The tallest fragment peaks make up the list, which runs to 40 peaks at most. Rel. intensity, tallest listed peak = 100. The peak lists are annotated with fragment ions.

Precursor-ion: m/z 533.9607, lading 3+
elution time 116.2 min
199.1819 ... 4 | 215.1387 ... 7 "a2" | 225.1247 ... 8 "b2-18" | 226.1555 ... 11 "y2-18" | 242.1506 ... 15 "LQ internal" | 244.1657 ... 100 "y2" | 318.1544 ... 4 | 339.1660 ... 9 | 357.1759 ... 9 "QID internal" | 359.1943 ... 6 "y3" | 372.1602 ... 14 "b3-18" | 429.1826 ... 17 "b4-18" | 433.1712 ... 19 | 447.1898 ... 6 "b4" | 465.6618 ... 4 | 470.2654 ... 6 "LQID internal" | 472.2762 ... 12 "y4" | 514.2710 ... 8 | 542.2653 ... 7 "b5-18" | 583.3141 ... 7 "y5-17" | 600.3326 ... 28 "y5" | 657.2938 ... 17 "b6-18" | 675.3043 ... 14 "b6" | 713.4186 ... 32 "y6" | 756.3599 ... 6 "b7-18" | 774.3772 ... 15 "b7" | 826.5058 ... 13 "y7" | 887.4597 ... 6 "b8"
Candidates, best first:
#1 EIM(+15.99)GLDVLLQIDPK - very strong
Elemental formula: C71H122N16O23S | Theoretical neutral mass: 1598.8589 Da | Mass error: +0.8 ppm | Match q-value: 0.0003 | Protein: Vitellogenin domain-containing protein (RvY_01091-1, A0A1D1UL60) | Precursor neutral mass: 1598.860 Da

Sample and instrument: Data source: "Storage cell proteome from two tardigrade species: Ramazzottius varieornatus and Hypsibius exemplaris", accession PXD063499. The study's record names Ramazzottius varieornatus and Hypsibius exemplaris. The sample: material: storage cells; treatment: starved 48 h. enzyme=trypsin. Instrument: Orbitrap Exploris 480 (fragmentation by HCD).